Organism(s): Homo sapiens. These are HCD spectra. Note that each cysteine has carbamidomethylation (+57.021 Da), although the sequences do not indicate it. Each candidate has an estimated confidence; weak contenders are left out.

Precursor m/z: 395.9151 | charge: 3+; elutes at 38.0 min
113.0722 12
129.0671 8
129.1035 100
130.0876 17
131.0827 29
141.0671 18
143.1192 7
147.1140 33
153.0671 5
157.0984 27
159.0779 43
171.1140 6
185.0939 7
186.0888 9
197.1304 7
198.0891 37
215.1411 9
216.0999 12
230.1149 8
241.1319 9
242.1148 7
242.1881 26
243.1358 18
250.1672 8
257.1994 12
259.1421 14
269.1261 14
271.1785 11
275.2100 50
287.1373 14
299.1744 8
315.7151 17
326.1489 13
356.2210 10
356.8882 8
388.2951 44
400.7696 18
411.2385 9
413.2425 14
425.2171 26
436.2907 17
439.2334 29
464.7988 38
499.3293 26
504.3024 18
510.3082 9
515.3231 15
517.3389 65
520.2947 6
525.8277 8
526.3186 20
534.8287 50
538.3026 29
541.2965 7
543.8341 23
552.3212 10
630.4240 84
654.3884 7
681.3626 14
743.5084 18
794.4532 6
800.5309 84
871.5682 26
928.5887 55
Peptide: VGTGAGLLEIKK - 0.99
Molecular formula: C53H96N14O16 | Theoretical neutral mass: 1184.7129 Da | Precursor mass error: +8.9 ppm | Intensity explained: 82% | Protein: T-complex protein 1 subunit gamma (CCT3, P49368) | Residues: 343-354 | Observed mass: 1184.723 Da | Order not fixed by the main ion series: none
Assigned peaks:
  129.0671 int GA
  129.1035 a2
  130.0876 y1-NH3
  131.0827 int GT-CO
  141.0671 int GT-H2O
  143.1192 int GL-CO
  147.1140 y1
  157.0984 b2
  159.0779 int GT
  171.1140 int GL
  186.0888 int GAG
  198.0891 int GTG-H2O
  215.1411 int LE-CO
  216.0999 int GTG
  230.1149 int TGA
  242.1881 int IK
  243.1358 int LE
  250.1672 y4-H2O++
  257.1994 y2-H2O
  275.2100 y2
  287.1373 int GTGA
  299.1744 int GAGL
  315.7151 y5++
  356.2210 int LLE
  388.2951 y3
  400.7696 y7++
  413.2425 int GLLE
  425.2171 b6-H2O
  436.2907 y8++
  464.7988 y9++
  499.3293 y4-H2O
  515.3231 y10++
  517.3389 y4
  534.8287 y11-H2O++
  538.3026 b7-H2O
  543.8341 y11++
  630.4240 y5
  743.5084 y6
  800.5309 y7
  871.5682 y8
  928.5887 y9